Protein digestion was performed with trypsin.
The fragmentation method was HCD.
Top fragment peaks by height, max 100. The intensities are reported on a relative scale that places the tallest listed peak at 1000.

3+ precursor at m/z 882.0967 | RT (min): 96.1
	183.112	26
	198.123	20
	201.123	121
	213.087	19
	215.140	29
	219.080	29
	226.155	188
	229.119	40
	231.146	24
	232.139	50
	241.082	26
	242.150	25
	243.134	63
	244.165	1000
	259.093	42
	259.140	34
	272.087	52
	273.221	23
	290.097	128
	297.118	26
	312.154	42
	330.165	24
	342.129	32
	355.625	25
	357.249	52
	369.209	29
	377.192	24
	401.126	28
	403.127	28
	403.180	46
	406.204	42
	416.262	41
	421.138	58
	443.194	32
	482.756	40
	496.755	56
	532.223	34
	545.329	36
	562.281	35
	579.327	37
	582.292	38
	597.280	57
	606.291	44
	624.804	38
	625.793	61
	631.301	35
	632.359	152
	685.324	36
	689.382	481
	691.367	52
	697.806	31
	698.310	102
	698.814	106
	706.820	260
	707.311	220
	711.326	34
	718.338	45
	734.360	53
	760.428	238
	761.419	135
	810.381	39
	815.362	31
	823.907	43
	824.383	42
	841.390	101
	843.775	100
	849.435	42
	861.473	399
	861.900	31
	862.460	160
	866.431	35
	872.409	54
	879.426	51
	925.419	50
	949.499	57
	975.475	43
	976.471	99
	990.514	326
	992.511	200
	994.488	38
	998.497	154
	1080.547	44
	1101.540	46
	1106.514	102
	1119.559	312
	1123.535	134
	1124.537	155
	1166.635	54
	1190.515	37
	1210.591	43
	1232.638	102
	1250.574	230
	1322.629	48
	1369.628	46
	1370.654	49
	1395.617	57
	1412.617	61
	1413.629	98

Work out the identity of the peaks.
ion	m/z
y2	244.165
y3	357.249
y5	545.329
y6	632.359
y7	689.382
y8	760.428
y9	861.473
y10	990.514
y11	1119.559
y12	1232.638
b2	259.140
b3	406.204
b7	879.426
b8	992.511
b8^2	496.755
b9	1123.535
b9^2	562.281
b10	1210.591
b12	1412.617
b12^2	706.820
y2-H2O	226.155
y11-H2O	1101.540
b8-NH3	975.475
b9-NH3	1106.514
b10-NH3^2	597.280
b12-NH3	1395.617
b12-H2O^2	697.806
b12-NH3^2	698.310
a2	231.146
precursor^2	1322.629
int(SI-H2O)	183.112
int(SI)	201.123
int(EL-CO)	215.140
int(MS)	219.080
int(DL)	229.119
int(EE-H2O)	241.082
int(EL)	243.134
int(EE)	259.093
int(SSD-H2O)	272.087
int(SSD)	290.097
int(SSDL)	403.180
int(MSSD)	421.138
b12-NH3^2 iso1	698.814
b9 iso1	1124.537
b12 iso1	1413.629

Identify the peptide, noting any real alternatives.
[Carbamyl]-KSFSKEELMSSDLEETAGSTSIPK
Chance of being right: 99%

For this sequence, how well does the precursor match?
The computed m/z is 882.0935; the error is therefore +3.7 ppm.